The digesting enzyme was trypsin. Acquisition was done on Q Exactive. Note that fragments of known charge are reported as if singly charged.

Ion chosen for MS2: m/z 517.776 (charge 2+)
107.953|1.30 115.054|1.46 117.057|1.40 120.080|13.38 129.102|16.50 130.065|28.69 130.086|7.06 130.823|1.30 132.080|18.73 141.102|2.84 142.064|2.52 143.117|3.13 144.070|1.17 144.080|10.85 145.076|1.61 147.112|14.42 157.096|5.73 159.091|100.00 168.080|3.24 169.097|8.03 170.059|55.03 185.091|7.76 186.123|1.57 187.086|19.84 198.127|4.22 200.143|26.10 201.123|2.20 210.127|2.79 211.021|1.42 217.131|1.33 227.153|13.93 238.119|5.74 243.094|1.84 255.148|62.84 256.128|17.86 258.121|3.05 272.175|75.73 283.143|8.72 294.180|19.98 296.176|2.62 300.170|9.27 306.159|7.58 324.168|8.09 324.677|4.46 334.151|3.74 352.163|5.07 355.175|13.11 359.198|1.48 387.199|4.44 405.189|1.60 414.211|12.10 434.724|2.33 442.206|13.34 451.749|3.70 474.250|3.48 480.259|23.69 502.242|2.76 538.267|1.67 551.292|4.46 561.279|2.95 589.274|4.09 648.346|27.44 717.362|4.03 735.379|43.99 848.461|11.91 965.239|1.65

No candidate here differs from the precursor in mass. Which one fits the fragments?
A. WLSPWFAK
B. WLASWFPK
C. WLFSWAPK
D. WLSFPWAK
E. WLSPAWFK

WLSPAWFK, listed as E. Number of matched b and y ions: 8 for A, 4 for B, 4 for C, 7 for D and 10 for E.

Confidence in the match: 0.99
What each peak is:
| m/z | ion |
|---|---|
| 147.112 | y1 +K |
| 294.180 | y2 +F |
| 480.259 | y3 +W |
| 551.292 | y4 +A |
| 648.346 | y5 +P |
| 324.677 | y5++ |
| 735.379 | y6 +S |
| 848.461 | y7 +L |
| 300.170 | b2 +WL |
| 387.199 | b3 +S |
| 129.102 | y1-H2O |
| 130.086 | y1-NH3 |
| 717.362 | y6-H2O |
| 272.175 | a2 |
| 141.102 | PA-CO internal |
| 157.096 | SP-CO internal |
| 169.097 | PA internal |
| 185.091 | SP internal |
| 201.123 | LS internal |
| 238.119 | SPA-H2O internal |
| 256.128 | SPA internal |
| 258.121 | AW internal |
| 306.159 | WF-CO internal |
| 334.151 | WF internal |
| 355.175 | PAW internal |
| 405.189 | AWF internal |
| 442.206 | SPAW internal |
| 502.242 | PAWF internal |
| 120.080 | F immonium |
| 159.091 | W immonium |